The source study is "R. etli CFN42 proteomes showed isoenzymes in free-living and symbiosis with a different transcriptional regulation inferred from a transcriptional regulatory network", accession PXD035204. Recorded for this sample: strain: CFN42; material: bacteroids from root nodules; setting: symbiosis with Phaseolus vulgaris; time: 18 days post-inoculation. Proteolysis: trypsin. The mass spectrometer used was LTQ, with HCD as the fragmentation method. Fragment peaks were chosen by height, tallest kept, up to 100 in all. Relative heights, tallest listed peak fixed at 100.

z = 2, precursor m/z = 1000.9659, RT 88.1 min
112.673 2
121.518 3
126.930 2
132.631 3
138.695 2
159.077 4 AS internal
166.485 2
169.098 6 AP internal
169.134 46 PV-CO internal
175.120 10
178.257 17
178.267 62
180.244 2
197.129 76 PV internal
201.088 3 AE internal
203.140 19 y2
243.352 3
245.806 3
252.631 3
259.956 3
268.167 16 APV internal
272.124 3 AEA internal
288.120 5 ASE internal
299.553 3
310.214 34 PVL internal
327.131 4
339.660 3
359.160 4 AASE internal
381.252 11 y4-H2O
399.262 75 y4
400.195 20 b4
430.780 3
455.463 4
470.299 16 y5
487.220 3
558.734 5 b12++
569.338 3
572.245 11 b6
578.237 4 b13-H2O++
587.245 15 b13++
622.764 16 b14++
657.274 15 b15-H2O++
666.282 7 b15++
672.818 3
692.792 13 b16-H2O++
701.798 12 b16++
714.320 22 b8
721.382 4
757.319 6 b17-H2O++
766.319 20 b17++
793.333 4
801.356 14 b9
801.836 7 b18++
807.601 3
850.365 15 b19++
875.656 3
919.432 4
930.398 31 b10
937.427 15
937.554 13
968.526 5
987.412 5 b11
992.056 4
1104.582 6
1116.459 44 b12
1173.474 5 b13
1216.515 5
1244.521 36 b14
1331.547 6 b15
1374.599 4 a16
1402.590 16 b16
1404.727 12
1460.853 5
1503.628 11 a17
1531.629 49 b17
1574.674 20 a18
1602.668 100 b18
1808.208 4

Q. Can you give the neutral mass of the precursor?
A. The expression (m/z − 1.00728) × 2 evaluates to 1999.917 Da.

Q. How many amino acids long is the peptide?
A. It has 22 residues.

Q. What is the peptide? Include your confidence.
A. RGADGDAASEGEGASAEAPVLA, 0.99

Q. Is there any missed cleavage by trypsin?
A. 1, C-terminal to R1.

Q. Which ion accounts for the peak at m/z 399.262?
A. m/z 399.262 corresponds to y4, i.e. the last 4 residues (PVLA), charge 1+.

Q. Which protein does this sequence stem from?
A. Hypothetical conserved protein (RHE_CH03754, Q2K3T3), residues 216 to 237.